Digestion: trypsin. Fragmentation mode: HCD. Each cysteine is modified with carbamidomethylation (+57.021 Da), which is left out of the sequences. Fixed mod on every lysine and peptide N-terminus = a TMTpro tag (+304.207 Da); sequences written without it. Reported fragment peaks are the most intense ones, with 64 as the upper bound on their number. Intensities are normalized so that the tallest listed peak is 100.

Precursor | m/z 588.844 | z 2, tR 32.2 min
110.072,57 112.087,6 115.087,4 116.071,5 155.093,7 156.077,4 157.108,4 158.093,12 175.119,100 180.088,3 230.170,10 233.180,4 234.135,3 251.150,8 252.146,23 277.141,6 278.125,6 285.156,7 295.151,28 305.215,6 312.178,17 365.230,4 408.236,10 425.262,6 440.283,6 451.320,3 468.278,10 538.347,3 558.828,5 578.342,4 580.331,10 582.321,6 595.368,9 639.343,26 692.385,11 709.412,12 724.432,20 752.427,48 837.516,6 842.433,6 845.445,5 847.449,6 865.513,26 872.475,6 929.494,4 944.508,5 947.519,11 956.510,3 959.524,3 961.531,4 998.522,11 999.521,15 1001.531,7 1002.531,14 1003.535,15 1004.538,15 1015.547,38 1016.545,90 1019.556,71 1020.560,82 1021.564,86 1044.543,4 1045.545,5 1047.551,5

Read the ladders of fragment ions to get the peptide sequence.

The neutral mass of the precursor (m/z 588.844, 2+) is 1175.673 Da.

Reading the y ions from the C-terminus, with water plus a proton (19.018) as the start:
y1 175.119: +156.101 = R
y2 312.178: +137.059 = H
y3 425.262: +113.084 = L/I
y4 538.347: +113.085 = L/I
y5 595.368: +57.021 = G
y6 709.412: +114.044 = N
From: last y ion; to: whole peptide (MH+); difference: 467.27 = Y with the terminal +304.21

Here is the b series, read from the N-terminus and starting from a proton (1.007):
b1 468.278: +467.271 = Y with the terminal +304.21
b2 582.321: +114.043 = N
b3 639.343: +57.022 = G
b4 752.427: +113.084 = L/I
b5 865.513: +113.086 = L/I
Difference between MH+ less water and the last b ion: 293.16 = a gap that may be H + R (this step gives no order)

Match: YNGLIHR, calculated mass 1175.674 Da. Telling L from I takes more than these masses.

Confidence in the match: 99%
Annotation:
- y1, 175.119
- Imm-H, 110.072
- b4, 752.427
- y2-NH3, 295.151
- b3, 639.343
- b5, 865.513
- a4, 724.432
- y2, 312.178
- y1-NH3, 158.093
- y6, 709.412
- y6-NH3, 692.385
- b1, 468.278
- p-NH3²⁺, 580.331
- y3-NH3, 408.236
- y5, 595.368
- internal NGL, 285.156
- a5, 837.516
- intact tag, 305.215
- a1, 440.283
- y3, 425.262
- b2, 582.321
- Imm-R-NH3, 112.087
- y1-H2O, 157.108
- y5-NH3, 578.342
- y4, 538.347